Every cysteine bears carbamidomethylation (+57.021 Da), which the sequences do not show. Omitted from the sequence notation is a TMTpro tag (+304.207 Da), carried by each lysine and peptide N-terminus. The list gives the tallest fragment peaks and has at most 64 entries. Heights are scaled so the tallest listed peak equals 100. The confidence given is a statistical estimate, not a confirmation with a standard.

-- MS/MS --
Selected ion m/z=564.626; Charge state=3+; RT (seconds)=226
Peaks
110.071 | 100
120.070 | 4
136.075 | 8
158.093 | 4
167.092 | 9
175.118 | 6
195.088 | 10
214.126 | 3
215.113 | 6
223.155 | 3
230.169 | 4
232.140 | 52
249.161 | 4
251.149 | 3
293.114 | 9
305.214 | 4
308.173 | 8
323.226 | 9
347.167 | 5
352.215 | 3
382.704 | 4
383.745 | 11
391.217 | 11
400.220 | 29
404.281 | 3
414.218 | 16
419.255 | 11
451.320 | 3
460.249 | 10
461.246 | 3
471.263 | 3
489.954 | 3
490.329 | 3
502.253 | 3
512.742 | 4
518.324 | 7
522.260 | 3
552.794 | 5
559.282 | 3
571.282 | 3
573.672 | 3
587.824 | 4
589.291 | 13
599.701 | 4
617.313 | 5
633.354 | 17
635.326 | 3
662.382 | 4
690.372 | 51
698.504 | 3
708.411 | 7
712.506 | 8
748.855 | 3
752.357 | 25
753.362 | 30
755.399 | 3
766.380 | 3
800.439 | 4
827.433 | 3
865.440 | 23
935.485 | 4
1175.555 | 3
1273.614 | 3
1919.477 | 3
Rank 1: NVDGHLYELDGR (confidence 0.99)
Formula: C67[13C]7H115N19[15N]2O24
Calculated mass: 1690.8599 Da
Cleavages seen: 11 of 11
Species: Homo sapiens
Observed mass: 1690.856 Da
Peptide ends: one end was not made by the enzyme
Residues the ladder does not order: none
Annotated peaks: {"H immonium": 110.07, "Y immonium": 136.08, "y1-NH3": 158.09, "internal GH-CO": 167.09, "y1": 175.12, "internal GH": 195.09, "y2-NH3": 215.11, "internal HL-CO": 223.16, "y2": 232.14, "internal HL": 251.15, "internal YE": 293.11, "cleaved tag": 305.21, "internal GHL": 308.17, "y3": 347.17, "b5²⁺": 414.22, "b1": 419.26, "y4": 460.25, "a2": 490.33, "b2": 518.32, "y5-H2O": 571.28, "y5": 589.29, "b3": 633.35, "a4": 662.38, "b4": 690.37, "y6": 752.36, "b5": 827.43, "y7": 865.44, "y11": 1273.61}

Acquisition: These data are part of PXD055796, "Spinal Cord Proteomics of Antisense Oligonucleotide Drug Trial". In terms of species, the sample is from Homo sapiens. Sample conditions: run type: fraction series; material: spinal cord tissue; extract: high-pH reversed-phase peptide fraction; fraction: 49. Digestion: trypsin. Instrument used: Orbitrap Astral. Fragmentation used: HCD.